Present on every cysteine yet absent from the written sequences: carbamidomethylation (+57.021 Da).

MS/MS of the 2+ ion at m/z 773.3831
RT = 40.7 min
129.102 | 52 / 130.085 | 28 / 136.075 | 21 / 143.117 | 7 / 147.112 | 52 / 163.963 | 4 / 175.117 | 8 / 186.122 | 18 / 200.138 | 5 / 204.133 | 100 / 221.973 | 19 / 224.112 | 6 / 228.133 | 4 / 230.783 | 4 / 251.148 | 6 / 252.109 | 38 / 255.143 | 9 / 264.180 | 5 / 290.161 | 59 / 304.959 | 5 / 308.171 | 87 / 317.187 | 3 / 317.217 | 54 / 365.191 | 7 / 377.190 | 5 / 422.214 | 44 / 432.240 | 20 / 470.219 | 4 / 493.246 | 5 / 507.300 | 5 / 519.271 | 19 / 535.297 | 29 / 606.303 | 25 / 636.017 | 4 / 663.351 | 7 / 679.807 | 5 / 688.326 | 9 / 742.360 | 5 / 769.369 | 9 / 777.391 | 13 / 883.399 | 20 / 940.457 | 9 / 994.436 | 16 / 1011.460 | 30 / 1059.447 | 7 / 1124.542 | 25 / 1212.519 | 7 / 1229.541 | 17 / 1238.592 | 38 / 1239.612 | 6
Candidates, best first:
#1 GLHNLQNYSSDLGK: 0.99
Calculated mass: 1544.7583 Da; Bond coverage: 12 of 13; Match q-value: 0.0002; Protein: Protein timeless homolog (Timeless, Q9R1X4); Species: Mus musculus; Residues whose order the peaks leave open: G1-L2
Fragment matches: 129.102 -> y1-H2O+; 130.085 -> y1-NH3+; 136.075 -> Y immonium; 143.117 -> a2+; 147.112 -> y1+; 186.122 -> y2-H2O+; 200.138 -> int. NL-CO; 204.133 -> y2+; 224.112 -> int. HN-CO; 228.133 -> int. NL; 251.148 -> int. LH; 252.109 -> int. HN; 290.161 -> b3-H2O+; 308.171 -> b3+; 317.217 -> y3+; 365.191 -> int. LHN; 422.214 -> b4+; 432.240 -> y4+; 493.246 -> int. HNLQ; 507.300 -> a5+; 519.271 -> y5+; 535.297 -> b5+; 606.303 -> y6+; 663.351 -> b6+; 679.807 -> y12-NH3++; 688.326 -> y12++; 769.369 -> y7+; 777.391 -> b7+; 883.399 -> y8+; 940.457 -> b8+; 994.436 -> y9-NH3+; 1011.460 -> y9+; 1124.542 -> y10+; 1212.519 -> b11-NH3+; 1229.541 -> b11+; 1238.592 -> y11+

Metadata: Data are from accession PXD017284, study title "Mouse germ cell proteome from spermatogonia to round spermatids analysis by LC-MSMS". Taxon: Mus musculus. Recorded for this sample: material: male germ cells; fraction: fraction 3. The protease here was trypsin. Setup: Q Exactive HF, HCD.